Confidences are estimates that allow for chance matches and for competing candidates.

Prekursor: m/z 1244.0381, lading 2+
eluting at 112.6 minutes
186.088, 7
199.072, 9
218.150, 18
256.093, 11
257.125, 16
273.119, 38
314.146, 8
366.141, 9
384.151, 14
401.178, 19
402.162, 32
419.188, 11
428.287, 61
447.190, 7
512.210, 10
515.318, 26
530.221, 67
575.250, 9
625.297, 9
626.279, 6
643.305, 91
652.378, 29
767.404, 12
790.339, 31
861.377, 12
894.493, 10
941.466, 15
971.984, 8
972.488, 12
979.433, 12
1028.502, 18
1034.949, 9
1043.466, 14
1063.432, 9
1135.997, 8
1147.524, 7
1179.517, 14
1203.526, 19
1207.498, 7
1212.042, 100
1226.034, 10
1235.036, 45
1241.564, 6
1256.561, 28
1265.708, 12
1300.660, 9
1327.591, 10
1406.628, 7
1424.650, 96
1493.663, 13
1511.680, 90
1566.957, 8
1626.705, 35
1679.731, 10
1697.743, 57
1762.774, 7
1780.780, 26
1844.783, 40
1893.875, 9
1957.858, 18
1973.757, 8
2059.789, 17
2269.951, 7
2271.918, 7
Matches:
  [Acetyl]-SSGQQLM[Oxidation]ADSPAC[Nethylmaleimide]SSSDHSPLAK [99%]
PTMs: acetylation on the N-terminus, oxidation on M7 and N-ethylmaleimide on C13; Chemical formula: C100H159N29O41S2; Matched intensity: 89%; Bonds covered: 18 of 22; From protein: E1 ubiquitin-activating enzyme (Uba1, Q8T0L3); Residues: 2-24; Taxon: Drosophila melanogaster; Neutral mass: 2486.062 Da; Order not shown by the fragments: G3-Q4, P20-L21, A22-K23
Peak assignments:
mz,ion
1212.042,parent-CH4SO++
1424.650,y13
643.305,b6
1511.680,y14
530.221,b5
428.287,y4
1697.743,y16
1235.036,parent-H2O++
1844.783,y17
273.119,internal SGQ
1626.705,y15
402.162,b4
790.339,b7
652.378,y6
1256.561,y11
1780.780,y17-CH4SO
515.318,y5
401.178,internal SGQQ
218.150,y2
1028.502,y10
1957.858,y18
2059.789,b19
257.125,internal QQ
941.466,y9
384.151,b4-H2O
1179.517,y22++
1043.466,y19++
1493.663,y14-H2O
979.433,y18++
767.404,y7
861.377,b8
256.093,b3-H2O
1679.731,y16-H2O
512.210,b5-H2O
1327.591,y12
199.072,b2-H2O
1063.432,b10
1034.949,y19-NH3++
625.297,b6-H2O
1893.875,y18-CH4SO
314.146,internal GQQ
1135.997,y21++
186.088,internal GQ
447.190,internal LM[Oxidation]AD
1147.524,y22-CH4SO++
2269.951,b21
1406.628,y13-H2O
626.279,b6-NH3

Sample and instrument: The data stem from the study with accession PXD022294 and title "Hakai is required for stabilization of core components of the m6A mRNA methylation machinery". The analysed material came from Drosophila melanogaster. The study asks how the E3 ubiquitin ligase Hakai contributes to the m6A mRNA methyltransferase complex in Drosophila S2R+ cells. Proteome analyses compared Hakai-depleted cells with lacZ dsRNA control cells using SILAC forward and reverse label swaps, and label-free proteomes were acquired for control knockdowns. The sample: strain: S2R+; material: cells; genotype: control knockdown (lacZ dsRNA). Enzyme: trypsin. The peptide ions were fragmented by HCD; the mass spectrometer was Q Exactive Plus.